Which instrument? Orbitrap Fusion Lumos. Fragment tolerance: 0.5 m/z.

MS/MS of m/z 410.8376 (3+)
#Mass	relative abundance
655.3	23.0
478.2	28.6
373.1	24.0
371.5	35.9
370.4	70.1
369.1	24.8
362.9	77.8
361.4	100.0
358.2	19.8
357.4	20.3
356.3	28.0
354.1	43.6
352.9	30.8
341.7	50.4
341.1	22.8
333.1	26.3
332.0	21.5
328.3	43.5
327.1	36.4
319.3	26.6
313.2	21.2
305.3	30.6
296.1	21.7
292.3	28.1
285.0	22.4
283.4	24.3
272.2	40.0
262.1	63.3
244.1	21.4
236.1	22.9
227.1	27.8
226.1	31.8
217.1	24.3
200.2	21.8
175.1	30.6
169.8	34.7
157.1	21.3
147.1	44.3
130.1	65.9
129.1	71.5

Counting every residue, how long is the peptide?
Number of residues: 10.

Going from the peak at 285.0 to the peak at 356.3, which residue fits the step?
A residue mass of 71.0, that of alanine (A), matches the observed gap of 71.3.

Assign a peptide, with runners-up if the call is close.
RKADS(+79.97)DSEDK [0.98]

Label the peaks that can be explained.
a(1) or y(1)-H2O: 129.1
y(1): 147.1
b(4)^2+: 236.1
y(2)-H2O: 244.1
y(2): 262.1
b(2): 285.0
a(3) or b(6)-H3PO4^2+: 328.3
b(3): 356.3
y(3)-H2O: 373.1
y(4): 478.2
b(6)-H3PO4: 655.3

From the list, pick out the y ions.
y1, y2 and y4.

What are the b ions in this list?
b2, b3 and b4.